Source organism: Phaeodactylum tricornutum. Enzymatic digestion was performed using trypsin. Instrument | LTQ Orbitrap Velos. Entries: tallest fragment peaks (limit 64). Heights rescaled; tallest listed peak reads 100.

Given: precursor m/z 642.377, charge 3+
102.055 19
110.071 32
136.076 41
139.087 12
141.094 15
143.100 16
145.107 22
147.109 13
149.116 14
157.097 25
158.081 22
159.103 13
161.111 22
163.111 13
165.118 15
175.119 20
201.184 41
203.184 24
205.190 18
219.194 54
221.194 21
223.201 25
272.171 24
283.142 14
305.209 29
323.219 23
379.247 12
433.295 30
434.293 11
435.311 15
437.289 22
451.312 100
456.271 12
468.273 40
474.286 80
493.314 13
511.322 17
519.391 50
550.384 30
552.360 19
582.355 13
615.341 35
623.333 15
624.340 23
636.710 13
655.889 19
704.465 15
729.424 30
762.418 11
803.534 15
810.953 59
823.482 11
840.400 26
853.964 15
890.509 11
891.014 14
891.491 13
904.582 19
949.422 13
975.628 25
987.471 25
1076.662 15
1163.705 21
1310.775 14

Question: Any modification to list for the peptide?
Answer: Yes. Modification entry: an iTRAQ 8-plex tag on the N-terminus and an iTRAQ 8-plex tag on K9.

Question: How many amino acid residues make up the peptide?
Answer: 11 residues in total.

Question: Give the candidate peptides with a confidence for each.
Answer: [iTRAQ8plex]-YFFSTATVK[iTRAQ8plex]PR - 99%

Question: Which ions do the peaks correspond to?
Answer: 136.076 is imm. Y, 468.273 is b1, 615.341 is b2, 729.424 is y10²⁺, 975.628 is y6, 272.171 is y2, 1163.705 is y8, 175.119 is y1, 655.889 is y9²⁺, 904.582 is y5, 704.465 is y3, 1076.662 is y7, 803.534 is y4, 1310.775 is y9, 636.710 is prec-NH3³⁺, 582.355 is y8²⁺, 762.418 is b3

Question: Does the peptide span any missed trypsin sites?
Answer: Missed cleavages: none.

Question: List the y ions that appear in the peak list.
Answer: y1, y2, y3, y4, y5, y6, y7, y8, y9 and y10.

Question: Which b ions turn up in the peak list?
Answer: b1, b2 and b3.